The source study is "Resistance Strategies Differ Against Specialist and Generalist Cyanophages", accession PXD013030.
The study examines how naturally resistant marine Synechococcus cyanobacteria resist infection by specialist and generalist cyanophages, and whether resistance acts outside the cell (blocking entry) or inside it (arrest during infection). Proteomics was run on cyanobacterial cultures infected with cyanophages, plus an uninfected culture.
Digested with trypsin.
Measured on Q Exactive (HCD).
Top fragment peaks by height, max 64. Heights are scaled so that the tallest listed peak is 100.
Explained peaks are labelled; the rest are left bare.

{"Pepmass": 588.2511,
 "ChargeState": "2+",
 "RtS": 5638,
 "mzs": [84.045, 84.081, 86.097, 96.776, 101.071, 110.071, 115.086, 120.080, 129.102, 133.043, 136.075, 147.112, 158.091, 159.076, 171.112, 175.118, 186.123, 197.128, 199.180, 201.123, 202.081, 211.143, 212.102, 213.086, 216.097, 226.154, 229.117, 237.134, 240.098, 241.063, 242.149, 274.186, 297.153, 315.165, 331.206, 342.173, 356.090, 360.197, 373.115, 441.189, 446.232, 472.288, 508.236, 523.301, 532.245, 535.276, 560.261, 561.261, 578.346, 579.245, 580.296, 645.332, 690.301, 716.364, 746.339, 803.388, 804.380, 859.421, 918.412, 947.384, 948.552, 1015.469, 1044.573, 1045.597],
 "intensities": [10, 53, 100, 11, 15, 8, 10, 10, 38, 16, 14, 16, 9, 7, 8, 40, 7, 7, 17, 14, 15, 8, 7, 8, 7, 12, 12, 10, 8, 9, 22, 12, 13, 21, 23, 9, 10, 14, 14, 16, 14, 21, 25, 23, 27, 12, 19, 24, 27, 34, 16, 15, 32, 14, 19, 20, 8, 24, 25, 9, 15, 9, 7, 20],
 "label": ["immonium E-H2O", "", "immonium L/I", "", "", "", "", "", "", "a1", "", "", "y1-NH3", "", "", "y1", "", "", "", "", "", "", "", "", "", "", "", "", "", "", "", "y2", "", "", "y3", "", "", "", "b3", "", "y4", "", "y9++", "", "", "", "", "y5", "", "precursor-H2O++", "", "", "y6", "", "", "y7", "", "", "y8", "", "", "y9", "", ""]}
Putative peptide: C[Carbamidomethyl]PDLEDDGVR (99%)
Modifications: carbamidomethylation on C1 | Monoisotopic mass: 1174.4925 Da | Share of listed intensity explained: 36% | Backbone bonds with an ion: 9 of 9 | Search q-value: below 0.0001 | Measured neutral mass: 1174.488 Da | Order not shown by the fragments: none